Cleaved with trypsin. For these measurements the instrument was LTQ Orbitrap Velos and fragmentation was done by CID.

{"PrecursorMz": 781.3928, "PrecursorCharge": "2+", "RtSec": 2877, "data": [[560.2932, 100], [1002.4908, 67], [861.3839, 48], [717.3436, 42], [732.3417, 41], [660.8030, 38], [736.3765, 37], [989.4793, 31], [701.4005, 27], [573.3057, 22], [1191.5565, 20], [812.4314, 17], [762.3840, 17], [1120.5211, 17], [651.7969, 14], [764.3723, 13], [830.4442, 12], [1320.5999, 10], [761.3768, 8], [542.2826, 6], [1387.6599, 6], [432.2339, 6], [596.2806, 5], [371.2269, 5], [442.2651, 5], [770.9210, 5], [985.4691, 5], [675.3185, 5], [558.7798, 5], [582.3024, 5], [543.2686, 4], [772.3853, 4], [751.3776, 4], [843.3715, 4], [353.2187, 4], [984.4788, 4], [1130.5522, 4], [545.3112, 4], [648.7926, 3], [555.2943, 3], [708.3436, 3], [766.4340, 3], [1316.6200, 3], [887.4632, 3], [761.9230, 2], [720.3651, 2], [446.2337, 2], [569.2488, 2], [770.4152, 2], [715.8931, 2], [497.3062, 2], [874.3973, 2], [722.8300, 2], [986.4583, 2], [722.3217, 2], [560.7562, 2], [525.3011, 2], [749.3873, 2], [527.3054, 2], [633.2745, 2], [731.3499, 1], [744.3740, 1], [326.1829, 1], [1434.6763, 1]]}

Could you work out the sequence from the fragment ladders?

The precursor ion at m/z 781.3928 carries charge 2+, so its neutral mass is 1560.771 Da.

From the C-terminus, the y series, with water plus one proton (19.018) as its origin:
y 432.2339: +413.2161 = unidentified residues
y 560.2932: +128.0593 = Q
y 675.3185: +115.0253 = D
y 732.3417: +57.0232 = G
y 861.3839: +129.0422 = E
y 989.4793: +128.0954 = K
y 1120.5211: +131.0418 = M
y 1191.5565: +71.0354 = A
y 1320.5999: +129.0434 = E
End of the y ladder to MH+: 241.18 = a gap that could be K + L/I

b series, read from the N-terminus, beginning at a proton (1.007):
b 371.2269: +370.2196 = unidentified residues
b 442.2651: +71.0382 = A
b 573.3057: +131.0406 = M
b 701.4005: +128.0948 = K
b 830.4442: +129.0437 = E
b 887.4632: +57.0190 = G
b 1002.4908: +115.0276 = D
b 1130.5522: +128.0614 = Q
b 1316.6200: +186.0678 = W
b 1387.6599: +71.0399 = A
Spacing between the final b ion and MH+ minus water: 156.11 = R

These steps get as far as [gap 241.18]EAMKEGDQWAR, leaving the gaps open.

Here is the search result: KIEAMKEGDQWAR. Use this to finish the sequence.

KI weighs 241.179, for the gap of 241.18.
Whole peptide: calculated 1560.772 Da, measured 1560.771.

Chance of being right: 99%
Explained peaks:
y3	432.2339
y4	560.2932
y5	675.3185
y6	732.3417
y7	861.3839
y8	989.4793
y9	1120.5211
y10	1191.5565
y10++	596.2806
y11	1320.5999
y11++	660.8030
y12++	717.3436
b3	371.2269
b4	442.2651
b5	573.3057
b6	701.4005
b7	830.4442
b8	887.4632
b9	1002.4908
b10	1130.5522
b11	1316.6200
b12	1387.6599
y4-H2O	542.2826
y4-NH3	543.2686
y7-H2O	843.3715
y11-H2O++	651.7969
y12-H2O++	708.3436
b3-H2O	353.2187
b5-H2O	555.2943
b7-H2O	812.4314
b9-H2O	984.4788
b9-NH3	985.4691
a5	545.3112
prec-H2O++	772.3853